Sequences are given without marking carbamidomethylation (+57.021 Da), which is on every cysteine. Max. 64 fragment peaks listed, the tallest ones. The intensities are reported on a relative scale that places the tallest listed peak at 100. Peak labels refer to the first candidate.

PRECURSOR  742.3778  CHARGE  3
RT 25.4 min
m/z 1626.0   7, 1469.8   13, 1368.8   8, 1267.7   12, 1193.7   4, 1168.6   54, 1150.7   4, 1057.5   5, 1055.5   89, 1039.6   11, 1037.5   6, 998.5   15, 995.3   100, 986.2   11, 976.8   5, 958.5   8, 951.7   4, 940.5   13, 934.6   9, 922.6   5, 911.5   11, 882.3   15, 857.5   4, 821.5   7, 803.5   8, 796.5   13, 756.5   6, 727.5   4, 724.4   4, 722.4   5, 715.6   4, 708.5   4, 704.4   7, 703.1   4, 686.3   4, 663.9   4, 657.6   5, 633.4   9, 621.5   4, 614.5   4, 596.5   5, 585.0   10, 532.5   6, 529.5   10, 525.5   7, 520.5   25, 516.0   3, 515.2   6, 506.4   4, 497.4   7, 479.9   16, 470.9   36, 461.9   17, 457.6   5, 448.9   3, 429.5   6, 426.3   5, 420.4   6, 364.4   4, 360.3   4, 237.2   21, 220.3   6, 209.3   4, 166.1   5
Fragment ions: 532.5 is y5 | 633.4 is y6 | 796.5 is y7 | 911.5 is y8 | 998.5 is y9 | 1055.5 is y10 | 1168.6 is y11 | 585.0 is y11²⁺ | 1267.7 is y12 | 1368.8 is y13 | 1469.8 is y14 | 1626.0 is y16 | 882.3 is y17²⁺ | 995.3 is y19²⁺ | 237.2 is b2 | 756.5 is b7 | 857.5 is b8 | 429.5 is b8²⁺ | 958.5 is b9 | 479.9 is b9²⁺ | 1057.5 is b10 | 529.5 is b10²⁺ | 614.5 is b12²⁺ | 715.6 is b14²⁺ | 515.2 is y5-NH3 | 1037.5 is y10-H2O | 1150.7 is y11-H2O | 986.2 is y19-H2O²⁺ | 470.9 is b9-H2O²⁺ | 1039.6 is b10-H2O | 520.5 is b10-H2O²⁺ | 209.3 is a2 | 940.5 is b18²⁺ or b9-H2O
First choice: VHPEHGVTTVLGSDYTGEAKK (high, 99%)
Modified residues: none
Calculated monoisotopic mass: 2224.1124 Da
Share of listed intensity explained: 77%
Bond coverage: 13 of 20
Observed mass: 2224.112 Da

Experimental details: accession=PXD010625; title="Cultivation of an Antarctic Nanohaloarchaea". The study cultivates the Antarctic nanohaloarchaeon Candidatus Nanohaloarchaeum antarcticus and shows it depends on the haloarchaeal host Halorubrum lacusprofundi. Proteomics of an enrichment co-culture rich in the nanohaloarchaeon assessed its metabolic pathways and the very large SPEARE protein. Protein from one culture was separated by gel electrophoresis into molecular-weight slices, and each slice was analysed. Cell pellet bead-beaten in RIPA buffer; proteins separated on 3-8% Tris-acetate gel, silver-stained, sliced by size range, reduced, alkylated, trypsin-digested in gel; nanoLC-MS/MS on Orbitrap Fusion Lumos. Conditions of this sample: run type: fraction series; organism: Candidatus Nanohaloarchaeum antarcticus with Halorubrum lacusprofundi (enrichment co-culture); material: cells (whole cell protein extract); extract: SDS-PAGE gel slice, in-gel trypsin digest; fraction: gel slice 52-95 kDa. For digestion, trypsin was used. What were the spectra measured on? Orbitrap Fusion Lumos. Fragment tolerance: 0.5 m/z.